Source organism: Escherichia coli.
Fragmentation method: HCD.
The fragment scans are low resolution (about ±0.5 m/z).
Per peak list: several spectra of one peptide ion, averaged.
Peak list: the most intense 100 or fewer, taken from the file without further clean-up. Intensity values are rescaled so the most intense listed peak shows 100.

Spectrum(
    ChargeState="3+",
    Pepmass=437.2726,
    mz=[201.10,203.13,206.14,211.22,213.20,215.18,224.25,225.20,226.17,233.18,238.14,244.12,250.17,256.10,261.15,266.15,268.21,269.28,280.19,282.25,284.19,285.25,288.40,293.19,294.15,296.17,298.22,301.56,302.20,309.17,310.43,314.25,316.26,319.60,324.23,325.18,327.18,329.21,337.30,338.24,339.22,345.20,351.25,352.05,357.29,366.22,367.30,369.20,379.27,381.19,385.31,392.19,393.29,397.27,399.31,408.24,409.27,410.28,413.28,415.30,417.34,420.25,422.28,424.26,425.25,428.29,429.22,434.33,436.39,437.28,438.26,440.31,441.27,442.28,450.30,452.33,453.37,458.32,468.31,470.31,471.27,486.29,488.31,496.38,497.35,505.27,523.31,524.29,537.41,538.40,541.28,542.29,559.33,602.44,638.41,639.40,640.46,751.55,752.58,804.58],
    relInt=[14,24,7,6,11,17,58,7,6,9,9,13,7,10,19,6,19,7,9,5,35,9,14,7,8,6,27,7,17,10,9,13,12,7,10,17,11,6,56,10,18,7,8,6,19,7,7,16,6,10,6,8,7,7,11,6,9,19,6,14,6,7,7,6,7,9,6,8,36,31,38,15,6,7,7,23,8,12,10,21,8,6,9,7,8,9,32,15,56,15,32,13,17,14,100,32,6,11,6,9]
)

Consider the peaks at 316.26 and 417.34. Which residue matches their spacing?
Gap of 101.08 observed, consistent with residue mass 101.05 for threonine (T).

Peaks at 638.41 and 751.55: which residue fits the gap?
Spacing 113.14 -> leucine or isoleucine (L/I), residue mass 113.08.

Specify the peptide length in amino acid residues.
Its length is 13 residues.

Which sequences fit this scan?
TTLTAAITTVL[Label:13C(6)]AK (prob. 99%)

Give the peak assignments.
{"203.13": "b2", "280.19": "b6++", "298.22": "b3-H2O", "316.26": "b3", "337.30": "y3", "417.34": "b4", "470.31": "b5-H2O", "471.27": "b5-H2O isotope", "488.31": "b5", "537.41": "y5", "538.40": "y5 isotope", "559.33": "b6", "638.41": "y6", "639.40": "y6 isotope", "751.55": "y7", "752.58": "y7 isotope"}

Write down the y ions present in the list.
y3, y5, y6 and y7.

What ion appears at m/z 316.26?
m/z 316.26 is due to b3, that is, the first 3 residues (TTL), charge 1+.

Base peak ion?
m/z 638.41, ion y6, the last 6 residues (TTVLAK), charge 1+.